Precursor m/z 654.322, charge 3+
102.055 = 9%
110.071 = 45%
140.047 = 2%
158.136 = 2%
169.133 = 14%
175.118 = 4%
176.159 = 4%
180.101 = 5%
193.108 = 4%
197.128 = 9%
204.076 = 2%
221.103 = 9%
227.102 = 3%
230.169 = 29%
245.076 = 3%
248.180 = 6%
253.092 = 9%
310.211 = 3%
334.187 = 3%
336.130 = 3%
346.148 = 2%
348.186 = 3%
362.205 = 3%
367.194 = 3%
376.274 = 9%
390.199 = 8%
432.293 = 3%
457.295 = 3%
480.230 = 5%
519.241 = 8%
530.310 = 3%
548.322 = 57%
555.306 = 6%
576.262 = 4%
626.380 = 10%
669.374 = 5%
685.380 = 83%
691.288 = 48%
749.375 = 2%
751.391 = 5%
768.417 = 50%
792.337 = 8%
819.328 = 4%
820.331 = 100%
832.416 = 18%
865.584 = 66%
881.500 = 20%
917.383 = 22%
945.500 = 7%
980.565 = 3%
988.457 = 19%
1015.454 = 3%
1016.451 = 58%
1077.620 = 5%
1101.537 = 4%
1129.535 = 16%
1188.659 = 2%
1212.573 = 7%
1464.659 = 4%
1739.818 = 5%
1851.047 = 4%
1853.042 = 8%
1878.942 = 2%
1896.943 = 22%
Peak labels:
820.331  b5
685.380  y4
1016.451  b7
548.322  y3
768.417  y5-CH4SO
691.288  b4
110.071  imm. H
230.169  cleaved tag
917.383  b6
881.500  y6-CH4SO
988.457  a7
832.416  y5
1129.535  b8
169.133  internal PV-CO
376.274  y1
102.055  imm. E
197.128  internal PV
253.092  internal HD
390.199  b1
519.241  b2
792.337  a5
1212.573  b9-CH4SO
945.500  y6
1077.620  y8-CH4SO
576.262  b3
1464.659  b11-CH4SO
1101.537  a8
334.187  y4-H2O++
227.102  internal EP
362.205  a1
310.211  internal PVI
980.565  y7-CH4SO
530.310  y3-H2O
245.076  internal DE
ID: [+229.1629]-C[+57.0215]EGDEPVIM[+15.9949]HDGK[+229.1629], very strong
Modified residues: a TMT 6/10/11-plex tag on the N-terminus, carbamidomethylation on C1, oxidation on M9 and a TMT 6/10/11-plex tag on K13
Chemical formula: C76[13C]8H135N19[15N]2O28S2
Share of listed intensity explained: 77%
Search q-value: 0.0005
Protein match: AMP deaminase (NEMVEDRAFT_v1g188407, A7SD62)
Position in protein: 182-194
Organism: Nematostella vectensis
Precursor neutral mass: 1959.944 Da
Order taken from the database: D11-G12

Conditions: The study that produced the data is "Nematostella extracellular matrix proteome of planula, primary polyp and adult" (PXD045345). The sample was taken from Nematostella vectensis. The proteins had been digested by trypsin. Measurements were performed with Q Exactive as the instrument.